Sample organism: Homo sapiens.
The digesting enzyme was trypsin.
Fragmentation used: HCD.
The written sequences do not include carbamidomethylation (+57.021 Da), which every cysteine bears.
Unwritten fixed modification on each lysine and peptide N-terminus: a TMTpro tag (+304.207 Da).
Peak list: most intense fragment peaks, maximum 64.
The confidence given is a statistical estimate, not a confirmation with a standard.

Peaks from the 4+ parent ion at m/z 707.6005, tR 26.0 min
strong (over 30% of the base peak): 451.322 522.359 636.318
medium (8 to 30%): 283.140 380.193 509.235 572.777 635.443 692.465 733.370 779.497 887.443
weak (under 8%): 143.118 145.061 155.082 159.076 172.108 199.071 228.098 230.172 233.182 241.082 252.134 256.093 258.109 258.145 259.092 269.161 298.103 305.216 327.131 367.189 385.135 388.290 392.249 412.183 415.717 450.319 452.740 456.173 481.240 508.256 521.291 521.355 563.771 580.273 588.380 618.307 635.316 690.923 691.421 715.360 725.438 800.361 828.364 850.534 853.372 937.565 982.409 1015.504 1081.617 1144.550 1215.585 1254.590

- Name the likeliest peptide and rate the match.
  SEDPPGQEAGSEEEGSSASGLAK
Reliability: secure, 99%

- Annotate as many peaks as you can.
  y(1) (451.322) | y(2) (522.359) | y(3) (635.443) | y(4) (692.465) | y(5) (779.497) | y(6) (850.534) | y(7) (937.565) | y(9) (1081.617) | b(1) (392.249) | b(2) (521.291) | b(3) (636.318) | b(4) (733.370) | b(6) (887.443) | b(7) (1015.504) | b(8) (1144.550) | b(9) (1215.585) | b(3)-H2O (618.307) | b(4)-H2O (715.360) | b(10)-H2O (1254.590) | int. GS (145.061) | int. PG (155.082) | int. SA (159.076) | int. EE-H2O (241.082) | int. PPG (252.134) | int. QE (258.109) | int. SGL (258.145) | int. EE (259.092) | int. PGQ (283.140) | int. PPGQ (380.193) | int. PGQE (412.183) | int. PPGQE (509.235) | int. PPGQEA (580.273) | whole tag (305.216)

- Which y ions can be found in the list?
  y1, y2, y3, y4, y5, y6, y7 and y9.

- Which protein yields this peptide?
  Clustered mitochondria protein homolog (CLUH, O75153), residues 654 to 676.

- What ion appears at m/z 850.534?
  The peak at m/z 850.534 comes from y(6), that is, the last 6 residues (ASGLAK), charge 1+.